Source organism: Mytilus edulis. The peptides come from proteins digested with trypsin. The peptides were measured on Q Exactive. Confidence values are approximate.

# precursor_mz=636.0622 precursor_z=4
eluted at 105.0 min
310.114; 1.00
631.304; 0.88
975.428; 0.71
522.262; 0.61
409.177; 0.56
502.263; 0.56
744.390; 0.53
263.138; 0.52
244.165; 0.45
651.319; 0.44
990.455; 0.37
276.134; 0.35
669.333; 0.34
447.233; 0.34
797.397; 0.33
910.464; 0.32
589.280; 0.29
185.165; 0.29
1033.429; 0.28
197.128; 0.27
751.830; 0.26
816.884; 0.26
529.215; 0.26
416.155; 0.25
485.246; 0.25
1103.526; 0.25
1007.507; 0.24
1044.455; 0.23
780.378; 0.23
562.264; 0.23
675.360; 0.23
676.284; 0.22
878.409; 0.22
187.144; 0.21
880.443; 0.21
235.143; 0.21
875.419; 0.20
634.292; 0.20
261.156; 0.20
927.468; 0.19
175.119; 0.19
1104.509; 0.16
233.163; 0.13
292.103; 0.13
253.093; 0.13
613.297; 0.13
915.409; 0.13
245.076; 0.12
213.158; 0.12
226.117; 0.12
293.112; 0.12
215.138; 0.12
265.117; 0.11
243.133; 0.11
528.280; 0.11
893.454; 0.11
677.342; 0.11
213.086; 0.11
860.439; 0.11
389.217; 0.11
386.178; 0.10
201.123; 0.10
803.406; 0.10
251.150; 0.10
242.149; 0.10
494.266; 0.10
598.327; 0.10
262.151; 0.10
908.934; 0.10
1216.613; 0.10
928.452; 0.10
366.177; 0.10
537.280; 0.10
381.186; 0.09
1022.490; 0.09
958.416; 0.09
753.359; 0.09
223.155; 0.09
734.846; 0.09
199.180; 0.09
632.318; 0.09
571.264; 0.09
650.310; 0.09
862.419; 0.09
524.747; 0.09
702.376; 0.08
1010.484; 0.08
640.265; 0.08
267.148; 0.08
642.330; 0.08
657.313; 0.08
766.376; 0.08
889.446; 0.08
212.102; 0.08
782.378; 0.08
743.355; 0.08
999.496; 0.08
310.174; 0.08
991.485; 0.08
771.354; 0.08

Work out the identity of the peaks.
y2 +NK at 261.156, y3 +W at 447.233, y4 +D at 562.264, y8 at 975.428, y9 +K at 1103.526, y10 +I at 1216.613, y11++ +H at 677.342, y12++ +D at 734.846, y16++ at 1010.484, b3 +DGH at 310.114, b4 +V at 409.177, b5 +I at 522.262, b6 +F at 669.333, b7 +Q at 797.397, b8 +L at 910.464, b9++ +Y at 537.280, y8-NH3 at 958.416, y15-NH3++ at 928.452, b3-H2O at 292.103, b6-H2O at 651.319, b7-NH3 at 780.378, b8-NH3 at 893.454, b9-H2O++ at 528.280, a4 at 381.186, internal DHI at 366.177, internal IFQ at 389.217, internal YDH at 416.155

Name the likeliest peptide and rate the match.
DGHVIFQLYDHIKPGC[Carbamidomethyl]VDWNK
Est. probability: 0.99
Could also be: none in contention
Looks chimeric with: TTTDEQLEDMLESGNPK (3+), giving y2 at 244.165, y5 at 502.263, y6 at 631.304, y7 at 744.390, y9 at 990.455, b9 at 1033.429